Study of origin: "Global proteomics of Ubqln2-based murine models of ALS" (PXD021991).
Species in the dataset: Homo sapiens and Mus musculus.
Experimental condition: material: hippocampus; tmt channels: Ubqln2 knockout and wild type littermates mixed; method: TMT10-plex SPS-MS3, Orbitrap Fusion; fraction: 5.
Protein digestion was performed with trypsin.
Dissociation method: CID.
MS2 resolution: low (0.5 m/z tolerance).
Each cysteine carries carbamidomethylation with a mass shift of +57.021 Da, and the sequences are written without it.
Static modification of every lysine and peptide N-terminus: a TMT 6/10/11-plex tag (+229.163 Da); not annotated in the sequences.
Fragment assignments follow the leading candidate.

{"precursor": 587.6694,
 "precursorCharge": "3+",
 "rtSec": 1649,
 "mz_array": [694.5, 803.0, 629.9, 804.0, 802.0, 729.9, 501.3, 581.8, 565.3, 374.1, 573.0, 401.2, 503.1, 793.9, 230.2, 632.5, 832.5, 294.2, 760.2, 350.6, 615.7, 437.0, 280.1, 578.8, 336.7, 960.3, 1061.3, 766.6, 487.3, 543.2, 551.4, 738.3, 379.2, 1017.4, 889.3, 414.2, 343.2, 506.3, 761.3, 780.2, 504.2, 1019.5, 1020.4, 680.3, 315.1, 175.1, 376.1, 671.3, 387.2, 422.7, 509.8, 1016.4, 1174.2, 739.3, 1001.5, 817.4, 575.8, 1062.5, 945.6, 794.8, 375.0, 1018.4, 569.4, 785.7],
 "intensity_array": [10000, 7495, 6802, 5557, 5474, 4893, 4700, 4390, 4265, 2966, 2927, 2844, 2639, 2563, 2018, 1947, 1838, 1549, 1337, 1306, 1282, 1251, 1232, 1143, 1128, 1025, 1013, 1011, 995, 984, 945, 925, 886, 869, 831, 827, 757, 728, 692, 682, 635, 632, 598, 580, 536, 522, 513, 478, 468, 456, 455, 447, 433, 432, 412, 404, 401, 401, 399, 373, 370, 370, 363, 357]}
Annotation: y_1 175.1, b_1++ 294.2, b_2++ 350.6, y_3 374.1, y_3 isotope 375.0, b_3++ 401.2, b_4++ 437.0, b_5++ 501.3, y_4 503.1, y_4 isotope 504.2, b_6++ 565.3, y_10-H2O++ 578.8, prec-H2O+++ 581.8, b_7++ 629.9, b_8++ 694.5, b_9++ 729.9, y_6 760.2, y_6 isotope 761.3, b_10++ 793.9, y_7 889.3, y_8 960.3, b_5 1001.5, y_9 1061.3
Best hit: KITAEQEEAQR - confident
Mods: only the fixed ones
Theoretical neutral mass: 1759.9834 Da
Matched intensity: 54%
Backbone bonds with an ion: 10 of 10
Precursor neutral mass: 1759.986 Da